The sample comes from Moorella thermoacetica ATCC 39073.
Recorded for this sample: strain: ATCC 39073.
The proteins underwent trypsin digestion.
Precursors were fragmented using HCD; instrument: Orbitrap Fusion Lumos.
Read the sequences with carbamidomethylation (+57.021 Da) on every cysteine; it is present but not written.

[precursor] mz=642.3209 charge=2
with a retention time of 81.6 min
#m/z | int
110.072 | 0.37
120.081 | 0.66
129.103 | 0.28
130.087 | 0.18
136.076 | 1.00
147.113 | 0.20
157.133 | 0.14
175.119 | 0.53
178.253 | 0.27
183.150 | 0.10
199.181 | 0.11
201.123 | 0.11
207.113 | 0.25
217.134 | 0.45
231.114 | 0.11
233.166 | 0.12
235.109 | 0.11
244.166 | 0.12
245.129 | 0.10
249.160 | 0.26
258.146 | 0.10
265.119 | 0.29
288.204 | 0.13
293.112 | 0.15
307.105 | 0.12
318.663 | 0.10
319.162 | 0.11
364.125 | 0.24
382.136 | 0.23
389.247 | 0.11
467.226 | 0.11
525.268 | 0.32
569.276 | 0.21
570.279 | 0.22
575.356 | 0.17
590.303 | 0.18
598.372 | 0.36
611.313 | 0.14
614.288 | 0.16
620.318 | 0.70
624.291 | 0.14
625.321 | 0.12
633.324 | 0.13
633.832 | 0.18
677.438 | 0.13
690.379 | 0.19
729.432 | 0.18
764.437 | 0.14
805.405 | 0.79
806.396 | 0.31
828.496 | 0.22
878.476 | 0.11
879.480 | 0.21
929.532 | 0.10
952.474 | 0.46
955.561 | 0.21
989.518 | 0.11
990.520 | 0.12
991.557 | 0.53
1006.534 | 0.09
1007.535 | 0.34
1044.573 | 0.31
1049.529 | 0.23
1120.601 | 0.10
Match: YAPFN[+0.9840]DLSSLR, 99%
Calculated mass: 1282.6194 Da
Error: +6.1 ppm
Bond coverage: 7 of 10
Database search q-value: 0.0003
Source protein: Acetylornithine aminotransferase (argD, Q2RG65)
Observed mass: 1282.627 Da
Fragment matches: 175.12 = y1+, 288.20 = y2+, 575.36 = y5+, 690.38 = y6+, 805.41 = y7+, 952.47 = y8+, 1049.53 = y9+, 525.27 = y9++, 235.11 = b2+, 207.11 = a2+, 120.08 = immonium F, 136.08 = immonium Y